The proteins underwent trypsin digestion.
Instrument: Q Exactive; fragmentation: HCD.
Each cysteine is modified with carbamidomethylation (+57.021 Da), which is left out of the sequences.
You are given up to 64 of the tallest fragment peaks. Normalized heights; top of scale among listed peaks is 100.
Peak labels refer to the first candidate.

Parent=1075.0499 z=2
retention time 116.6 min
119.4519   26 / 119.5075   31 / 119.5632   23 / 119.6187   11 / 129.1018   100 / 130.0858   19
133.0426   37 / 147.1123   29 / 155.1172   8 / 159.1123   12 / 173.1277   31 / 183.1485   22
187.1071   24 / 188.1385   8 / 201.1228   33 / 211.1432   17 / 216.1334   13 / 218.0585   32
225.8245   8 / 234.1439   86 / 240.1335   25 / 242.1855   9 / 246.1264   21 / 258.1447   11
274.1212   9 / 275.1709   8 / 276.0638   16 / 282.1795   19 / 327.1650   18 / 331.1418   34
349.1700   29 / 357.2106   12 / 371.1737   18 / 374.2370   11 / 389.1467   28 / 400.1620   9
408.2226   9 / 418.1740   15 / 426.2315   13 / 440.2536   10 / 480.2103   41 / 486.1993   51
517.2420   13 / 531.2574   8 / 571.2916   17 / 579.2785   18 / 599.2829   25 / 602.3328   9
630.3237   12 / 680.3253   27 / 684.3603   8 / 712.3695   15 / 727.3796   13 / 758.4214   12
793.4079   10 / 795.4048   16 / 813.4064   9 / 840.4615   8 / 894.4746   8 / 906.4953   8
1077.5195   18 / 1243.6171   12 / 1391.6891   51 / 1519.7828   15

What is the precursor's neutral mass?
2148.085 Da, the result of (m/z minus 1.00728) times 2.

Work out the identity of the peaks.
147.1123 y1 +K; 234.1439 y2 +S; 349.1700 y3 +D; 480.2103 y4 +M; 579.2785 y5 +V; 680.3253 y6 +T; 793.4079 y7 +L; 906.4953 y8 +L; 1391.6891 y12; 1519.7828 y13 +K; 187.1071 b2 +VS; 357.2106 b4 +LG; 517.2420 b5 +C; 630.3237 b6 +I; 758.4214 b7 +K; 1243.6171 b11; 129.1018 y1-H2O; 130.0858 y1-NH3; 216.1334 y2-H2O; 282.1795 b3-H2O; 159.1123 a2; 602.3328 a6; 240.1335 int SLG-H2O; 258.1447 int SLG; 331.1418 int LGC; 371.1737 int PLC; 389.1467 int LCD; 418.1740 int SLGC; 486.1993 int PLCD; 599.2829 int PLCDL; 712.3695 int PLCDLL; 133.0426 Imm-C(cam)

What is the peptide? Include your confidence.
VSLGCIKPLCDLLTVMDSK
Certainty: secure, 99%
Not ruled out: none found

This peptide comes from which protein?
Importin subunit alpha-7 (KPNA6, O60684), residues 418 to 436.